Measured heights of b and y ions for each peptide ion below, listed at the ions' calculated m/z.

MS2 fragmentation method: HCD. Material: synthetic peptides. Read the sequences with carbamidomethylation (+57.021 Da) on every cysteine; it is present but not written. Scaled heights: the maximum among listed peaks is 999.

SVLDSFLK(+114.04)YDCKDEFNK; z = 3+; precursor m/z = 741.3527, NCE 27
147.113 [40] "y1", 187.108 [480] "b2", 261.156 [80] "y2", 300.192 [60] "b3", 408.224 [50] "y3", 415.219 [30] "b4", 470.713 [60] "y7++", 502.251 [20] "b5", 528.227 [20] "y8++", 537.267 [60] "y4"
609.758 [60] "y9++", 649.319 [20] "b6", 652.294 [40] "y5", 730.827 [160] "y10++", 780.389 [30] "y6", 787.369 [180] "y11++", 860.904 [110] "y12++", 904.420 [400] "y13++", 940.419 [70] "y7", 961.933 [679] "y14++"
1018.475 [999] "y15++", 1055.446 [60] "y8", 1068.009 [20] "y16++", 1218.510 [130] "y9", 1460.647 [40] "y10"

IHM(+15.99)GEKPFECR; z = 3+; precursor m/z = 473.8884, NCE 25
251.150 [400] "b2", 335.150 [67] "y2", 354.660 [377] "y5++", 398.186 [67] "b3", 405.202 [22] "b7++", 418.708 [44] "y6++", 464.192 [67] "y3", 478.737 [22] "b8++", 511.740 [200] "y8++", 543.258 [44] "b9++"
584.250 [89] "b5", 585.258 [999] "y9++", 611.261 [111] "y4", 653.787 [266] "y10++", 708.313 [311] "y5", 712.345 [67] "b6"

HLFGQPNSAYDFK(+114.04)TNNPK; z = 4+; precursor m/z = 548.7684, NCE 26
147.113 [50] "y1", 244.166 [150] "y2", 251.150 [310] "b2", 292.153 [80] "b5++", 358.208 [40] "y3", 398.219 [180] "b3", 408.222 [130] "y6++", 441.217 [70] "b8++", 455.240 [340] "b4", 481.756 [250] "y7++"
537.258 [559] "y13+++", 539.270 [110] "y8++", 573.299 [480] "y5", 583.299 [999] "b5", 612.288 [60] "b15+++", 620.801 [220] "y9++", 656.320 [170] "y10++", 699.836 [320] "y11++", 756.857 [160] "y12++", 805.384 [739] "y13++"
815.437 [150] "y6", 962.505 [80] "y7", 1077.532 [90] "y8", 1240.596 [50] "y9"

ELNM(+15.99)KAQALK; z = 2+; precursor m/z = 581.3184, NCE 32
147.113 [999] "y1", 243.134 [288] "b2", 260.197 [461] "y2", 329.716 [19] "y6++", 331.234 [384] "y3", 357.177 [173] "b3", 403.234 [192] "y7++", 416.205 [38] "b7++", 459.293 [211] "y4", 460.255 [711] "y8++"
504.212 [58] "b4", 516.797 [365] "y9++", 530.330 [730] "y5", 632.307 [19] "b5", 658.425 [519] "y6", 703.344 [96] "b6", 805.460 [230] "y7", 831.403 [77] "b7", 902.440 [230] "b8", 919.503 [423] "y8"
1015.524 [77] "b9"

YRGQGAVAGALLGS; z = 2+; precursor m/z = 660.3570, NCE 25
106.050 [20] "y1", 163.071 [70] "y2", 276.155 [290] "y3", 320.172 [30] "b2", 389.239 [100] "y4", 402.212 [20] "b8++", 430.722 [160] "b9++", 460.277 [20] "y5", 466.241 [859] "b10++", 505.252 [30] "b4"
517.298 [50] "y6", 522.783 [999] "b11++", 562.273 [20] "b5", 579.325 [360] "b12++", 588.335 [80] "y7", 607.836 [170] "b13++", 633.310 [70] "b6", 687.404 [20] "y8", 732.379 [210] "b7", 803.416 [160] "b8"
860.437 [90] "b9", 931.474 [579] "b10", 1000.542 [20] "y12", 1044.558 [859] "b11", 1157.643 [80] "b12"

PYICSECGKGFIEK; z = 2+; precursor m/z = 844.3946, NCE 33
147.113 [110] "y1", 261.123 [999] "b2", 276.155 [220] "y2", 374.207 [200] "b3", 389.239 [110] "y3", 534.238 [100] "b4", 536.308 [60] "y4", 593.329 [140] "y5", 657.794 [160] "y11++", 714.336 [80] "y12++"
750.313 [80] "b6", 778.446 [110] "y7", 938.476 [150] "y8", 1067.519 [60] "y9", 1154.551 [260] "y10", 1299.550 [70] "b11", 1314.582 [460] "y11", 1427.666 [240] "y12", 1590.729 [60] "y13"

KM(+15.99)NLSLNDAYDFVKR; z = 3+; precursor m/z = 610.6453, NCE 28
175.119 [215] "y1", 275.179 [261] "y4++", 276.138 [61] "b2", 295.652 [31] "b5++", 303.214 [123] "y2", 332.692 [154] "y5++", 390.181 [31] "b3", 402.282 [184] "y3", 409.215 [92] "b7++", 414.224 [461] "y6++"
449.743 [430] "y7++", 466.729 [630] "b8++", 502.247 [154] "b9++", 503.265 [230] "b4", 507.256 [215] "y8++", 549.351 [384] "y4", 564.278 [292] "y9++", 590.297 [292] "b5", 620.820 [92] "y10++", 641.293 [46] "b11++"
664.378 [999] "y5", 703.381 [338] "b6", 720.878 [77] "y12++", 777.899 [277] "y13++", 817.424 [92] "b7", 827.441 [968] "y6", 851.417 [507] "y14++", 898.478 [261] "y7", 932.451 [307] "b8", 1003.488 [323] "b9"
1013.505 [261] "y8", 1127.548 [108] "y9", 1281.578 [46] "b11"

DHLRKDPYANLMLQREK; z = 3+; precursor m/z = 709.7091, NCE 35
127.050 [60] "b2++", 147.113 [549] "y1", 253.093 [629] "b2", 276.155 [40] "y2", 325.690 [170] "b5++", 337.203 [50] "y5++", 366.177 [110] "b3", 383.204 [390] "b6++", 402.723 [100] "y6++", 431.730 [140] "b7++"
432.257 [50] "y3", 459.265 [110] "y7++", 513.262 [200] "b8++", 516.287 [60] "y8++", 522.278 [60] "b4", 548.780 [360] "b9++", 560.315 [320] "y4", 605.802 [220] "b10++", 650.373 [160] "b5", 662.344 [170] "b11++"
673.399 [689] "y5", 681.864 [180] "y11++", 727.864 [100] "b12++", 765.400 [509] "b6", 804.440 [999] "y6", 862.453 [60] "b7", 917.524 [360] "y7", 1025.516 [50] "b8", 1031.567 [320] "y8", 1102.604 [200] "y9"
1362.720 [60] "y11"

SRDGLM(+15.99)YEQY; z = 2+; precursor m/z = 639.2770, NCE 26
182.081 [300] "y1", 244.140 [60] "b2", 310.140 [300] "y2", 338.658 [90] "b6++", 359.167 [30] "b3", 416.189 [20] "b4", 420.189 [160] "b7++", 439.182 [30] "y3", 484.711 [320] "b8++", 529.273 [200] "b5"
548.740 [210] "b9++", 602.246 [40] "y4", 676.308 [869] "b6", 749.281 [20] "y5", 839.372 [549] "b7", 968.414 [999] "b8", 1096.473 [430] "b9"